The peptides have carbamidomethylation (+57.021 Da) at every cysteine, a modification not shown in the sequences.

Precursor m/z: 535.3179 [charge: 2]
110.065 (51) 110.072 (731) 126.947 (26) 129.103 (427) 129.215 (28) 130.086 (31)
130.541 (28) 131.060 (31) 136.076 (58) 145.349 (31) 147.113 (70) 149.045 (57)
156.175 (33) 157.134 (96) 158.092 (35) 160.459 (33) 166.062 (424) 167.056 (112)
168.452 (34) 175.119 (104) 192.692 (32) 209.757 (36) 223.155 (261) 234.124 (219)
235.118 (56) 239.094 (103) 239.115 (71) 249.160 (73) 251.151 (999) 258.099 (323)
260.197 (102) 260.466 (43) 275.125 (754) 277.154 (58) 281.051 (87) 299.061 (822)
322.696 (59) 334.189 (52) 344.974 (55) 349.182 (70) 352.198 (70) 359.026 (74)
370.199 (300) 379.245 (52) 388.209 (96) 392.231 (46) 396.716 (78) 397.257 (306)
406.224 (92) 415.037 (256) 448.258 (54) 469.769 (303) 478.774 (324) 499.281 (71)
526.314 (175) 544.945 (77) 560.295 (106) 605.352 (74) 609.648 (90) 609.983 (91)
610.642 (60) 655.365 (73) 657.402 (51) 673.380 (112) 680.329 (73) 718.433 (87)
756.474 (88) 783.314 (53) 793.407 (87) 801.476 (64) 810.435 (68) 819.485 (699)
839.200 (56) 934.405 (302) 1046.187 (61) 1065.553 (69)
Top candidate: IHTLAHHLK
Reliability: 99%
PTMs: none | Calculated mass: 1068.6192 Da | Explained intensity: 53% | Species: Homo sapiens | Precursor neutral mass: 1068.621 Da | Stretches of unproven order: A5-H6
Assigned peaks: 251.151 = b2; 275.125 = int(HH); 110.072 = imm H; 819.485 = y7; 129.103 = y1-H2O; 478.774 = y8(2+); 397.257 = y3; 469.769 = y8-H2O(2+); 223.155 = a2; 526.314 = p-H2O(2+); 673.380 = b6; 260.197 = y2; 388.209 = int(HHL); 718.433 = y6; 396.716 = b7-H2O(2+); 605.352 = y5; 655.365 = b6-H2O; 239.115 = int(HT); 147.113 = y1; 352.198 = b3; 810.435 = b7; 801.476 = y7-H2O; 334.189 = b3-H2O; 379.245 = y3-H2O; 130.086 = y1-NH3

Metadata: In terms of species, the sample is from Homo sapiens. Fragmented using HCD.